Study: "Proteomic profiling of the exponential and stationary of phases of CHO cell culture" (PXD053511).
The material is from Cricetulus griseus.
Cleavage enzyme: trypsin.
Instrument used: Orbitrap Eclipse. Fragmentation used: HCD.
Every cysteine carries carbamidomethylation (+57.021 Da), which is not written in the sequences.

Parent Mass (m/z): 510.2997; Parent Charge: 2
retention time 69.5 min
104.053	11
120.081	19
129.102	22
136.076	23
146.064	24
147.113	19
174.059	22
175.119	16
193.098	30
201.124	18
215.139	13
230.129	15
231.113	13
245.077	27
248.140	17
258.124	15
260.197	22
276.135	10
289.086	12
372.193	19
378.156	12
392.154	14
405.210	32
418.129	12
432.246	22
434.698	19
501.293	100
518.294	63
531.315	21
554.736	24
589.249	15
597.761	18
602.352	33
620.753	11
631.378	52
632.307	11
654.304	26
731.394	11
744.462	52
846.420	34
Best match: QFLLLTER 99%
Chemical formula: C47H78N12O13 | Error: +3.6 ppm | Share of listed intensity explained: 43% | Bonds covered: 5 of 7 | Neutral mass: 1018.585 Da | Residues the ladder does not order: Q1-F2, T6-E7
Ions assigned:
104.053	11 [none]
120.081	19 [F immonium]
129.102	22 [none]
136.076	23 [none]
146.064	24 [none]
147.113	19 [none]
174.059	22 [none]
175.119	16 [y1]
193.098	30 [none]
201.124	18 [none]
215.139	13 [LT internal]
230.129	15 [none]
231.113	13 [none]
245.077	27 [none]
248.140	17 [a2]
258.124	15 [b2-18]
260.197	22 [none]
276.135	10 [b2]
289.086	12 [none]
372.193	19 [b3-17]
378.156	12 [none]
392.154	14 [none]
405.210	32 [y3]
418.129	12 [none]
432.246	22 [none]
434.698	19 [none]
501.293	100 [precursor-18(2+)]
518.294	63 [y4]
531.315	21 [none]
554.736	24 [none]
589.249	15 [none]
597.761	18 [none]
602.352	33 [none]
620.753	11 [none]
631.378	52 [y5]
632.307	11 [none]
654.304	26 [none]
731.394	11 [none]
744.462	52 [y6]
846.420	34 [none]